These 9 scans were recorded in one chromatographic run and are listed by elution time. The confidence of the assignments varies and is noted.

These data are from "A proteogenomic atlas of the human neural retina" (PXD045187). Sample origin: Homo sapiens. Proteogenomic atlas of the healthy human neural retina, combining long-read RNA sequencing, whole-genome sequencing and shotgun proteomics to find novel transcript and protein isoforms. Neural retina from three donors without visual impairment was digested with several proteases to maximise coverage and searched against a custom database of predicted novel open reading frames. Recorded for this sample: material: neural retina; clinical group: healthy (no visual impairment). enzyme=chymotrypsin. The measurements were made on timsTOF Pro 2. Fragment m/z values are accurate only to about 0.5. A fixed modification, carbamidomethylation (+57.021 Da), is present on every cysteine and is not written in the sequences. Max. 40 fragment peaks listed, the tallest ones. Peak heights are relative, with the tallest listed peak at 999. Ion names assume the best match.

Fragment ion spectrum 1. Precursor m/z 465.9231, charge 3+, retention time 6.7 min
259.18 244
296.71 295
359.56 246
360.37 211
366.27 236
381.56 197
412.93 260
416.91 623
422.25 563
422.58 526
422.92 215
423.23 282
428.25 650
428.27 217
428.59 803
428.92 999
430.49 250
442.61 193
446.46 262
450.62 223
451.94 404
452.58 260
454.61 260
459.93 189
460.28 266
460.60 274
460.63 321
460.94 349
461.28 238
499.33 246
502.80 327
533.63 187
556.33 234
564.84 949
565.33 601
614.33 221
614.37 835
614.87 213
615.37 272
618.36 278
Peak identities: nothing assigned
Plausible peptides: no reliable match

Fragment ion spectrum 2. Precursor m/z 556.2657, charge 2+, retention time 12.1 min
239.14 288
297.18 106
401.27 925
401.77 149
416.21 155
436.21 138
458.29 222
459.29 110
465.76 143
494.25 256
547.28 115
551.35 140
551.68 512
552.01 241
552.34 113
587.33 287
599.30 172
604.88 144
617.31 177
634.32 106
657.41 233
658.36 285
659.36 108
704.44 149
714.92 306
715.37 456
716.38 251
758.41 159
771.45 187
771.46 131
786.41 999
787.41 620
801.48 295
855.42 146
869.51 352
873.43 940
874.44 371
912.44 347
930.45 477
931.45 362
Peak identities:
* 239.14 = y2
* 436.21 = y5-18
* 458.29 = b4
* 465.76 = b10^2+
* 547.28 = precursor-18^2+
* 587.33 = b5
* 658.36 = b6
* 659.36 = b6 M+1
* 715.37 = b7
* 716.38 = b7 M+1
* 758.41 = a8
* 786.41 = b8
* 787.41 = b8 M+1
* 855.42 = b9-18
* 873.43 = b9
* 874.44 = b9 M+1
* 912.44 = b10-18
* 930.45 = b10
* 931.45 = b10 M+1
Plausible peptides:
#1 KTEVEAGASGY (prob. 99%)
Modifications: none

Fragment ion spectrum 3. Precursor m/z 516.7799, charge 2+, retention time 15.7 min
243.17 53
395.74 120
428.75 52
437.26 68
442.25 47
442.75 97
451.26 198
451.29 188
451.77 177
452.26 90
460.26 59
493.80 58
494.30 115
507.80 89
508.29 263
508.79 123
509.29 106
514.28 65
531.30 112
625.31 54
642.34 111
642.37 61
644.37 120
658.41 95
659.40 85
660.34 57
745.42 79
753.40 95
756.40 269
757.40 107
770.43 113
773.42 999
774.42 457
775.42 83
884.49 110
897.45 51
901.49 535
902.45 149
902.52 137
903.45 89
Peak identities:
* 451.26 = y7^2+ or b7^2+
* 507.80 = precursor-18^2+
* 514.28 = b4-17
* 531.30 = b4
* 644.37 = b5
* 658.41 = y5
* 745.42 = a6
* 756.40 = b6-17 or y6-17
* 773.42 = y6
* 774.42 = y6 M+1
* 884.49 = b7-17 or y7-17
* 901.49 = y7
* 902.45 = y7 M+1
Plausible peptides:
#1 MKDRLEQL (prob. 95%)
Modifications: none

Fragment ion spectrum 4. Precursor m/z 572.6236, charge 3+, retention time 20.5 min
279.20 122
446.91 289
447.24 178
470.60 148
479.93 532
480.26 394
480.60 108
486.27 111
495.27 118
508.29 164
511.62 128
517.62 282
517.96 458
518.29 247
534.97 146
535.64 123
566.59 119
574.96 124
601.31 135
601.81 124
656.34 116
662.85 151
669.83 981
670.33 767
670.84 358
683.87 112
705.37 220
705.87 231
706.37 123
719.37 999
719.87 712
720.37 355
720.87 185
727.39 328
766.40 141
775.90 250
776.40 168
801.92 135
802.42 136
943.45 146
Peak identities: nothing assigned
Plausible peptides: not identified

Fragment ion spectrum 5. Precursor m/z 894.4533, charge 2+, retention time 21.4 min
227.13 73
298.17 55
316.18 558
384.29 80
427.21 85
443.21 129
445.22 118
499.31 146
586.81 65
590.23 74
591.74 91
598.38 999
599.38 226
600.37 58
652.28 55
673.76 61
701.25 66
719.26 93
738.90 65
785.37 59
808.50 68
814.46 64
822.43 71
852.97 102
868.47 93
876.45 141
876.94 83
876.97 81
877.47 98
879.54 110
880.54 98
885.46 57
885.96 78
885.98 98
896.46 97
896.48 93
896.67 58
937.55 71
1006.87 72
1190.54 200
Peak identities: nothing assigned
Plausible peptides: unknown

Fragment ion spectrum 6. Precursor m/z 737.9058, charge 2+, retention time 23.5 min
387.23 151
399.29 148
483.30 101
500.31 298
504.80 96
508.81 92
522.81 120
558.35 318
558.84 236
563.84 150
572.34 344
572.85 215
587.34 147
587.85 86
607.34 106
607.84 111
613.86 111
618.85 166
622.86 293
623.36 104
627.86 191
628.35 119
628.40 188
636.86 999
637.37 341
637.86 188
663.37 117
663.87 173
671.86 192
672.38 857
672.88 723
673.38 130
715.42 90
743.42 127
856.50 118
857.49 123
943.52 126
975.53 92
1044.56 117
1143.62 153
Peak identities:
* 387.23 = b4
* 483.30 = b5-17
* 500.31 = b5
* 522.81 = b10^2+
* 572.34 = b11^2+
* 628.40 = b6
* 636.86 = b12^2+
* 672.38 = b13^2+
* 743.42 = b7
* 856.50 = b8
* 943.52 = b9
* 975.53 = y9
* 1044.56 = b10
* 1143.62 = b11
Plausible peptides:
#1 SGNKIKDLSTVEAL (prob. 99%)
Modifications: none

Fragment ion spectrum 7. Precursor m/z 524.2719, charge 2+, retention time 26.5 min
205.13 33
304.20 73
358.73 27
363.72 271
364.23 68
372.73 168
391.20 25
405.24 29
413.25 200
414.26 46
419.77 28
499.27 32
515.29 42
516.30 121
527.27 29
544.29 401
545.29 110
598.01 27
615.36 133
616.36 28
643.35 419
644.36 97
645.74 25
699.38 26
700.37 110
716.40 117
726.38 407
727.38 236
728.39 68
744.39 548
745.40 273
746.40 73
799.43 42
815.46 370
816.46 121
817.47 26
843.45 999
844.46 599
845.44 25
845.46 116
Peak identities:
* 205.13 = y1
* 304.20 = y2
* 372.73 = b7^2+
* 405.24 = y3
* 413.25 = b4
* 414.26 = b4 M+1
* 515.29 = precursor-18^2+
* 527.27 = b5-17
* 544.29 = b5
* 545.29 = b5 M+1
* 615.36 = a6
* 643.35 = b6
* 644.36 = b6 M+1
* 716.40 = a7
* 726.38 = b7-18
* 744.39 = b7
* 843.45 = b8
* 844.46 = b8 M+1
Plausible peptides:
#1 RAGQMVTVW (prob. 95%)
Modifications: none

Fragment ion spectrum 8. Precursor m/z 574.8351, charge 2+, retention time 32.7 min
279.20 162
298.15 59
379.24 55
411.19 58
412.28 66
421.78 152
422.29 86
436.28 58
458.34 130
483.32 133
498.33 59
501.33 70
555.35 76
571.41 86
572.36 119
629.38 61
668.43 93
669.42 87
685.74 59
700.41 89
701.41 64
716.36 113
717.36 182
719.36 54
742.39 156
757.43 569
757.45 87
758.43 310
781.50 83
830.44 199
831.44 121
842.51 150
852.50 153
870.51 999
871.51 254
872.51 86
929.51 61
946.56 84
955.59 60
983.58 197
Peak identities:
* 279.20 = y2
* 379.24 = b9^2+
* 483.32 = b5-18
* 501.33 = b5
* 555.35 = b6-17
* 572.36 = b6
* 629.38 = b7
* 700.41 = b8
* 757.43 = b9
* 842.51 = a10
* 852.50 = b10-18
* 870.51 = b10
* 871.51 = b10 M+1
* 929.51 = y10-17
* 946.56 = y10
* 955.59 = a11
* 983.58 = b11
Plausible peptides:
#1 TTGKIAGAGLLF (prob. 99%)
Modifications: none

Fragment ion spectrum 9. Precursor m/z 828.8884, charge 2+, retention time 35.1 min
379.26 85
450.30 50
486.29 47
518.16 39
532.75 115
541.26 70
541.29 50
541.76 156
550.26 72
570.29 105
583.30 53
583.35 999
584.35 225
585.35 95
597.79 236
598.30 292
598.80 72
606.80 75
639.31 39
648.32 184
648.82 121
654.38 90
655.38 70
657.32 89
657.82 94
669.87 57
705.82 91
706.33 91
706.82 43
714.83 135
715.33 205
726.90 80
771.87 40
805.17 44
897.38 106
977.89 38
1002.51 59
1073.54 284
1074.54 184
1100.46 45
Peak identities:
* 570.29 = b5
* 639.31 = a6
* 657.32 = b12^2+
* 714.83 = b13^2+
* 897.38 = b8
Plausible peptides:
#1 HFGIDPDDTTITDLP (prob. 90%)
Modifications: none